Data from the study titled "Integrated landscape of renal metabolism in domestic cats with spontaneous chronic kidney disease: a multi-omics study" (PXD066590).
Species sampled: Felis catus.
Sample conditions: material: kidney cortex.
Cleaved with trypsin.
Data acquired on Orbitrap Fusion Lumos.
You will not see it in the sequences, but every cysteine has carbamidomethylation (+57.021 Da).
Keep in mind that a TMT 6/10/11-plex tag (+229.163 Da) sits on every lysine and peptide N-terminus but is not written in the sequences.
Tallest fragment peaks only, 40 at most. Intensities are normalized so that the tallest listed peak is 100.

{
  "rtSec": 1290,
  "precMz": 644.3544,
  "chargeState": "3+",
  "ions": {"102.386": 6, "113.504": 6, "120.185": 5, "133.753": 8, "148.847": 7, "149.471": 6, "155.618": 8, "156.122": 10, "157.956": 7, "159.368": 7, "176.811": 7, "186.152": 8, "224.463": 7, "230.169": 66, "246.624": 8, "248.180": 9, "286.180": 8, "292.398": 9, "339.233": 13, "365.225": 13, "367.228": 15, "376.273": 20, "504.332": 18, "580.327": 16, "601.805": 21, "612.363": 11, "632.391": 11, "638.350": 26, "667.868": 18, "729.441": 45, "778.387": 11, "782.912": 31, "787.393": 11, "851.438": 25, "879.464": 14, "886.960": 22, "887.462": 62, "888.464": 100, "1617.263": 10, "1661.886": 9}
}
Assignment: HTENTFSRPGAGAK, 90%
Modifications: only the fixed ones
Mass error: -0.7 ppm
Share of listed intensity explained: 43%
Backbone bonds with an ion: 6 of 13
From protein: Caldesmon 1 (CALD1, A0ABI7WYJ1)
Protein positions: 501-514
Organism: Felis catus
Neutral mass: 1930.041 Da
Order taken from the database: T2-E3, N4-R8, G10-A11, G12-A13
Ion assignments: whole tag at 230.169, y6 at 729.441, y13++ at 782.912, prec-H2O+++ at 638.350, b8++ at 601.805, y1 at 376.273, y11++ at 667.868, y3 at 504.332, b1 at 367.228, y6++ at 365.225, a1 at 339.233, y5 at 632.391, b13++ at 778.387